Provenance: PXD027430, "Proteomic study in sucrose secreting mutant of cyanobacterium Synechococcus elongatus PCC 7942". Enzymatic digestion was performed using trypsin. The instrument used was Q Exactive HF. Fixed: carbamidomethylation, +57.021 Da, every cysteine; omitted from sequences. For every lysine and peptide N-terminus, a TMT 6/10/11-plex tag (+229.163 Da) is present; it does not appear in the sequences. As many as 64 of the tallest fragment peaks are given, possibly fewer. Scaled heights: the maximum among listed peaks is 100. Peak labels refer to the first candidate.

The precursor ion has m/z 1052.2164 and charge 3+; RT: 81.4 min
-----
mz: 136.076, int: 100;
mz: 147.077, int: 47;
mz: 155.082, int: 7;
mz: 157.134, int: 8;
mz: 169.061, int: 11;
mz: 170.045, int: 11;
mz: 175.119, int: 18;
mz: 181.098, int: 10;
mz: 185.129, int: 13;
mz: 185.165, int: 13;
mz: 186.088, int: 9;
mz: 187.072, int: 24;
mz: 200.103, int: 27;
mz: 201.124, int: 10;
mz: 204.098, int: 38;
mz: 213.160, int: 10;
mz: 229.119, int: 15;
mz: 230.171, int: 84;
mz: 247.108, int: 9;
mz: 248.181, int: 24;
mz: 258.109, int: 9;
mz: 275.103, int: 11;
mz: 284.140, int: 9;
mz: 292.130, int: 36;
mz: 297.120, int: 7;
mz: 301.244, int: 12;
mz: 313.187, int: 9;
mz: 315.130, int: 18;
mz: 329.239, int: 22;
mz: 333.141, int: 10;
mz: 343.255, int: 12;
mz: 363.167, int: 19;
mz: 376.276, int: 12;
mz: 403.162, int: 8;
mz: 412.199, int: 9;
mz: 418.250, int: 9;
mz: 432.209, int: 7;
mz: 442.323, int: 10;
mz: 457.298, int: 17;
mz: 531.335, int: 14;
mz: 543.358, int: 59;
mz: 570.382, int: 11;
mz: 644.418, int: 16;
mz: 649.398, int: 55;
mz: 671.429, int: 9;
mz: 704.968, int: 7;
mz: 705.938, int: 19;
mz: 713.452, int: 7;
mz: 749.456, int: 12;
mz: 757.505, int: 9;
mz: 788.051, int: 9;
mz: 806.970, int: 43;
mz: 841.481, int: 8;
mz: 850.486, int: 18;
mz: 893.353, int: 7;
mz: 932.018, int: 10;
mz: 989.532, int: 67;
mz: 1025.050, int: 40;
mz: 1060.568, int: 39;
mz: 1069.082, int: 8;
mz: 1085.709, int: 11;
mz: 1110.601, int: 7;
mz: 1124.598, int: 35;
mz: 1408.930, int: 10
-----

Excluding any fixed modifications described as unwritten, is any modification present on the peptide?
No, none to report.

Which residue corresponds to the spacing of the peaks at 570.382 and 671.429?
The two peaks differ by 101.047; this matches threonine (T), residue mass 101.048.

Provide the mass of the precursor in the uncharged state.
Applying (m/z − 1.00728) × 3 yields 3153.627 Da.

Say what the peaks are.
147.077: y1 +Q
204.098: y2 +G
333.141: y3 +E
432.209: y4 +V
329.239: b1 +V
457.298: b2 +Q
570.382: b3 +L
671.429: b4 +T
1085.709: b6 +GK
543.358: b6^2
649.398: b8^2 +PD
705.938: b9^2 +L
749.456: b10^2 +S
806.970: b11^2 +D
850.486: b12^2 +S
932.018: b13^2 +Y
989.532: b14^2 +D
1025.050: b15^2 +A
1060.568: b16^2 +A
1124.598: b17^2 +Q
186.088: y2-H2O
187.072: y2-NH3
315.130: y3-H2O
841.481: b12-H2O^2
301.244: a1
157.134: int(AL-CO)
185.129: int(AL)
185.165: int(LV-CO)
200.103: int(AQ)
201.124: int(LS)
213.160: int(LV)
229.119: int(DL)
258.109: int(DAA)
292.130: int(QY)
313.187: int(QAL)
363.167: int(AQY)
136.076: imm(Y)
230.171: tag ion

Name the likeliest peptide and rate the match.
VQLTGKPDLSDSYDAAQYQALVEGQ
Probability correct: 0.99

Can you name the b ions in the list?
b1, b2, b3, b4, b6, b8, b9, b10, b11, b12, b13, b14, b15, b16 and b17.

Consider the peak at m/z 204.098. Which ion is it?
Peak at m/z 204.098, assigned y2: the last 2 residues (GQ), charge 1+.

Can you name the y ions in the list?
y1, y2, y3 and y4.